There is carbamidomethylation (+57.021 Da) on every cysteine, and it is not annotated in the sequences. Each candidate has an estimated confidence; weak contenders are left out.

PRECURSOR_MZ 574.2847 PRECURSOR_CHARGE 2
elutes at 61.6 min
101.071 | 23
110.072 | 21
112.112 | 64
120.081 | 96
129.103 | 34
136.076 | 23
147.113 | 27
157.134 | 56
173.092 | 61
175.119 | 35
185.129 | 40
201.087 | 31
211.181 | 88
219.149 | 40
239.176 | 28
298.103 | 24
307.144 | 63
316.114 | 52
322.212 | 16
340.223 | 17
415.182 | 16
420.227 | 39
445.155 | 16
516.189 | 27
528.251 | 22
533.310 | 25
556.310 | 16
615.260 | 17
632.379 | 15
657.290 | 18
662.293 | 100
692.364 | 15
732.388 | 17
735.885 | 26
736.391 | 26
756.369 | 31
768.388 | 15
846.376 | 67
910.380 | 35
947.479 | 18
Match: [Delta:H(2)C(2)]-SSDEAVILCK 0.85; else none of these 0.15
PTMs: an acetaldehyde adduct on the N-terminus
Calculated monoisotopic mass: 1146.5591 Da
Matched intensity: 33%
Taxon: Homo sapiens
Order not fixed by the main ion series: S1-S2
Peak labels:
101.071 | 23 [n/a]
110.072 | 21 [n/a]
112.112 | 64 [n/a]
120.081 | 96 [n/a]
129.103 | 34 [y1-H2O]
136.076 | 23 [n/a]
147.113 | 27 [y1]
157.134 | 56 [n/a]
173.092 | 61 [a2]
175.119 | 35 [n/a]
185.129 | 40 [n/a]
201.087 | 31 [b2]
211.181 | 88 [n/a]
219.149 | 40 [n/a]
239.176 | 28 [n/a]
298.103 | 24 [b3-H2O]
307.144 | 63 [y2]
316.114 | 52 [b3]
322.212 | 16 [n/a]
340.223 | 17 [n/a]
415.182 | 16 [DEAV internal]
420.227 | 39 [y3]
445.155 | 16 [b4]
516.189 | 27 [b5]
528.251 | 22 [n/a]
533.310 | 25 [y4]
556.310 | 16 [n/a]
615.260 | 17 [b6]
632.379 | 15 [y5]
657.290 | 18 [n/a]
662.293 | 100 [n/a]
692.364 | 15 [n/a]
732.388 | 17 [n/a]
735.885 | 26 [n/a]
736.391 | 26 [n/a]
756.369 | 31 [n/a]
768.388 | 15 [n/a]
846.376 | 67 [n/a]
910.380 | 35 [n/a]
947.479 | 18 [y8]

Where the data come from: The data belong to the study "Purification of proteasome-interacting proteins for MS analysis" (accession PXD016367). The biological material was derived from Homo sapiens. Conditions of this sample: strain: HCT116; material: cells; genotype: PSMD6-EGFP-3xFLAG knock-in (homozygous); treatment: formaldehyde cross-linking 0.2%; extract: anti-FLAG pull-down, FLAG peptide elution. The proteins had been digested by trypsin. Precursors were fragmented using HCD; instrument: Q Exactive.